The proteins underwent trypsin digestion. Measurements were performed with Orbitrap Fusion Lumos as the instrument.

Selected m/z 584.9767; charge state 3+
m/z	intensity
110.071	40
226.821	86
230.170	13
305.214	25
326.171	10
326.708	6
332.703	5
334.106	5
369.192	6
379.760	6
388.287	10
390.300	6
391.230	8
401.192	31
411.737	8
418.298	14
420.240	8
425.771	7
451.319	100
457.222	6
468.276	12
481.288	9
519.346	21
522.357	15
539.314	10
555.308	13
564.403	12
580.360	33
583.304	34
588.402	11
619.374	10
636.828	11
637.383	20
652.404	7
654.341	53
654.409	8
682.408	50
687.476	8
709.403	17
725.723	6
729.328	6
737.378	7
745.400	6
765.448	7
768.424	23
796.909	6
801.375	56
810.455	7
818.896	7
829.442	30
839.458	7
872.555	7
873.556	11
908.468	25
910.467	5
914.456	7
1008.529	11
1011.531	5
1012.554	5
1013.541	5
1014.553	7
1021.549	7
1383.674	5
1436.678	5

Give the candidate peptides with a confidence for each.
1) [TMTpro]-YADM[Oxidation]LAMS[Formyl]AK[TMTpro] (prob. 90%)

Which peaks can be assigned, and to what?
whole tag 305.214; int ADM[Oxidation] 334.106; y(1) 451.319; b(1) 468.276; y(2) 522.357; b(2) 539.314; y(3)-H2O 619.374; y(3) 637.383; b(3) 654.341; b(4)-CH4SO 737.378; y(4) 768.424; b(4) 801.375; y(5) 839.458; b(5) 914.456

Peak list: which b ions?
b1, b2, b3, b4 and b5.

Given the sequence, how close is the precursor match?
The m/z calculates to 584.9767, so the error is 0.0 ppm.